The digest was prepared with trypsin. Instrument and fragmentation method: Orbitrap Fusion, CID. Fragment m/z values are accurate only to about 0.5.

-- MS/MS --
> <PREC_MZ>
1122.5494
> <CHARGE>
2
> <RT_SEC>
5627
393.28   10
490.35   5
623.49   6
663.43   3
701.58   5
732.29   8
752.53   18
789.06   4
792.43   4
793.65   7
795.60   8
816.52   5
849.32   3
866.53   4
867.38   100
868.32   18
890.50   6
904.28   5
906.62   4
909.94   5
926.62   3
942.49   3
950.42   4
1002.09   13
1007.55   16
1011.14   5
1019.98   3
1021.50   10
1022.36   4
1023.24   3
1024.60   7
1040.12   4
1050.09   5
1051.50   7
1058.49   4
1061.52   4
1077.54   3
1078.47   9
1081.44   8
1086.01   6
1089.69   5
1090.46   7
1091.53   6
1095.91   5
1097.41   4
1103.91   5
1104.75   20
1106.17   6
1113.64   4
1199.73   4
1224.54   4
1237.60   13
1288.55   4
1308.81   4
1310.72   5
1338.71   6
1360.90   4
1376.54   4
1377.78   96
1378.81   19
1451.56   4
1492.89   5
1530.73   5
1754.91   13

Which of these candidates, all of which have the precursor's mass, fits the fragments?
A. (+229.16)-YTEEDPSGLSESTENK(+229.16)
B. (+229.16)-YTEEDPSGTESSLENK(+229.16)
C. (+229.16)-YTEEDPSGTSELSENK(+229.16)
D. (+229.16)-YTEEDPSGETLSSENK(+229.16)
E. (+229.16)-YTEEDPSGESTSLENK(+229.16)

D, sequence (+229.16)-YTEEDPSGETLSSENK(+229.16). Series b and y, matched ions: 12 for A, 13 for B, 10 for C, 16 for D and 13 for E.

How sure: secure, 99%
Interpreted peaks:
y2	490.35
y5	793.65
y6	906.62
y7	1007.55
y11	1377.78
y12	1492.89
y15(2+)	926.62
b1	393.28
b3	623.49
b4	752.53
b5	867.38
b7	1051.50
b9	1237.60
b10	1338.71
b11	1451.56
b14	1754.91
b5-H2O	849.32
b8-H2O	1090.46
a10	1310.72
p-H2O(2+)	1113.64
b5+i	868.32
y11+i	1378.81